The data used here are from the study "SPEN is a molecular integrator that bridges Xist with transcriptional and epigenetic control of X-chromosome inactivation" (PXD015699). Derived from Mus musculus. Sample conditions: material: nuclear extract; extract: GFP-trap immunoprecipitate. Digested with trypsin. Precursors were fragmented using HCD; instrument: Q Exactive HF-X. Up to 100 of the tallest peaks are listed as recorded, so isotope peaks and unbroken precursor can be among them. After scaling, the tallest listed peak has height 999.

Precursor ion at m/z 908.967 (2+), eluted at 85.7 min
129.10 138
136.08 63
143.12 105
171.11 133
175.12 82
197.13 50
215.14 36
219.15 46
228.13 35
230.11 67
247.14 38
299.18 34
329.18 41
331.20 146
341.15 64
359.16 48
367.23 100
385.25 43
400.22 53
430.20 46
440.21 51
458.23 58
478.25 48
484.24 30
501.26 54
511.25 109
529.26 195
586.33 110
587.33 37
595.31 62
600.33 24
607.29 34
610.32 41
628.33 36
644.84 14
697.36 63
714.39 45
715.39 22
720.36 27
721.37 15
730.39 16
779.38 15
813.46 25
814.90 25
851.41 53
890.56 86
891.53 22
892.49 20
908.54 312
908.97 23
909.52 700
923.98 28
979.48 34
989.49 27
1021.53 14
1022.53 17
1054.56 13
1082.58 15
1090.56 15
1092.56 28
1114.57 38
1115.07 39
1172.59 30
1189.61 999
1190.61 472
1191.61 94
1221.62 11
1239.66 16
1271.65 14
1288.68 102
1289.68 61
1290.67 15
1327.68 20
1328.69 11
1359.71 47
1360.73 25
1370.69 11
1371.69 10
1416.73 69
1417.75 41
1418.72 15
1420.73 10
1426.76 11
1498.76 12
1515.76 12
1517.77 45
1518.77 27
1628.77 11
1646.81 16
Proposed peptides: {"AVETGAVPLQMLETAMR": "99%"}
Modified residues: none
Elemental formula: C77H133N21O25S2
Cleavages seen: 13 of 16
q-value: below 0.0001
Source protein: Dual specificity protein kinase TTK (Ttk, P35761)
Protein positions: 165-181
Stretches of unproven order: A1-V2, T14-M16
Explained peaks: [(143.12, "a(2)"), (171.11, "b(2)"), (175.12, "y(1)"), (197.13, "internal-VP"), (228.13, "internal-GAV"), (230.11, "internal-TGA"), (329.18, "internal-TGAV"), (359.16, "internal-ETGA"), (440.21, "b(5)-H2O"), (458.23, "b(5)"), (478.25, "y(4)"), (511.25, "b(6)-H2O"), (529.26, "b(6)"), (595.31, "y(10)^2"), (600.33, "a(7)"), (607.29, "y(5)"), (610.32, "b(7)-H2O"), (628.33, "b(7)"), (644.84, "y(11)^2"), (720.36, "y(6)"), (721.37, "y(6) iso1"), (814.90, "y(15)-H2O^2"), (851.41, "y(7)"), (908.97, "precursor^2"), (979.48, "y(8)"), (1092.56, "y(9)"), (1172.59, "y(10)-NH3"), (1189.61, "y(10)"), (1190.61, "y(10) iso1"), (1191.61, "y(10) iso2"), (1271.65, "y(11)-NH3"), (1288.68, "y(11)"), (1289.68, "y(11) iso1"), (1290.67, "y(11) iso2"), (1359.71, "y(12)"), (1416.73, "y(13)"), (1517.77, "y(14)"), (1518.77, "y(14) iso1"), (1646.81, "y(15)")]